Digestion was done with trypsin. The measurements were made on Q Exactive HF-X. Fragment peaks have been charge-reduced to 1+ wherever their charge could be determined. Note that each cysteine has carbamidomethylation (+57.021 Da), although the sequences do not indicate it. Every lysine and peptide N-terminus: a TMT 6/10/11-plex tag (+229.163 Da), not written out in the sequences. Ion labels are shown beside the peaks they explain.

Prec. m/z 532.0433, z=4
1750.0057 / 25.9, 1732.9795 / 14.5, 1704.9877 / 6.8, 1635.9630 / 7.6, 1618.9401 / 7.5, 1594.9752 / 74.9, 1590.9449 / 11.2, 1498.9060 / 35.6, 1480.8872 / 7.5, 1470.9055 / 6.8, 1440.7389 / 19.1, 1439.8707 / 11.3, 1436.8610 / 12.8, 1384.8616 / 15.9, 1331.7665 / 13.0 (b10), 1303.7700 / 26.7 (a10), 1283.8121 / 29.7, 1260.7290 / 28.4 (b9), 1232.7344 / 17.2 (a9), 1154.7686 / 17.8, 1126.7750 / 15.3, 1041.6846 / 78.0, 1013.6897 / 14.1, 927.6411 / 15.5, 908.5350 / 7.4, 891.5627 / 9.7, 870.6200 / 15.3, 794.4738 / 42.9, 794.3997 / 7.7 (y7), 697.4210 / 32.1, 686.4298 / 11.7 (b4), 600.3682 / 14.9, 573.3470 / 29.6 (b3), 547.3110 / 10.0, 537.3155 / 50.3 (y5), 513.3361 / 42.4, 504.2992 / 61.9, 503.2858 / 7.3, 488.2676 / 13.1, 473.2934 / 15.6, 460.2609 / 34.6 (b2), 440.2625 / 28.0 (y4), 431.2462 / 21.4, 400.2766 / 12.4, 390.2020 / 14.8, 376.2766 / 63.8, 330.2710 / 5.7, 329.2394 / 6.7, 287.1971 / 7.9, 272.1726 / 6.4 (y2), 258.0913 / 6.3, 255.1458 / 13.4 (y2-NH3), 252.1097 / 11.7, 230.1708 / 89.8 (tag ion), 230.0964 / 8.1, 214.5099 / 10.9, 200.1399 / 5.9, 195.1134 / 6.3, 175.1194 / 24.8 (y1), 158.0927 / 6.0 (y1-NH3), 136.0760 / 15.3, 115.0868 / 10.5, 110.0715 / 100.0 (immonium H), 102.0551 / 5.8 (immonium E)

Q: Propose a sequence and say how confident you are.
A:
1. TELLPSRPHAPCPPAPR (confident)

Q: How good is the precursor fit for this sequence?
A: That is an error of -1.1 ppm, since the calculated m/z is 532.0439.

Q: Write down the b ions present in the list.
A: b2, b3, b4, b9 and b10.

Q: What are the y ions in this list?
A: y1, y2, y4, y5 and y7.

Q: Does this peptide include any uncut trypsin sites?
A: No missed cleavages.